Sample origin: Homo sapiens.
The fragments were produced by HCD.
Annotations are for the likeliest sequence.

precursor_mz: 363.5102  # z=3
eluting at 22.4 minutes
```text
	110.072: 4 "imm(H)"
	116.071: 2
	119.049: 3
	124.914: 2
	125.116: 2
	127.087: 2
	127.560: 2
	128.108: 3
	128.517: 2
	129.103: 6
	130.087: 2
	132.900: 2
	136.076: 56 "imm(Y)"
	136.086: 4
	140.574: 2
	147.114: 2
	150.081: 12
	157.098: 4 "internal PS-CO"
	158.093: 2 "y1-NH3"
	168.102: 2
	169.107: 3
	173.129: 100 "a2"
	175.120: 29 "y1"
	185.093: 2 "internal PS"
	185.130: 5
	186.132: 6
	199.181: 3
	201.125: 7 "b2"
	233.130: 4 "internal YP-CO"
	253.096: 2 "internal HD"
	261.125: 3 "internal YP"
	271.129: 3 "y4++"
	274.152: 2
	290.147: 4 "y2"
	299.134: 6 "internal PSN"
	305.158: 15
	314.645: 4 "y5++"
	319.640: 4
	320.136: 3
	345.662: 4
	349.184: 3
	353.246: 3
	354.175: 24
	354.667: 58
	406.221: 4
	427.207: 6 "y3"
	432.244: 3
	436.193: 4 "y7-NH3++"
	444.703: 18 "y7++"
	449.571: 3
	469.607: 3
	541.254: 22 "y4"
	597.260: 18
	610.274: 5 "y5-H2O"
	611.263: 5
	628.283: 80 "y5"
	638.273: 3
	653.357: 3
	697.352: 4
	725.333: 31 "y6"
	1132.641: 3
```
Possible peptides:
* SLYPSNHDR | firm, 99%
Precursor error: +3.8 ppm
Explained intensity: 63%
Protein: Leucine-rich repeats and immunoglobulin-like domains protein 1 (LRIG1, Q96JA1)
Observed mass: 1087.509 Da
Order not fixed by the main ion series: S1-L2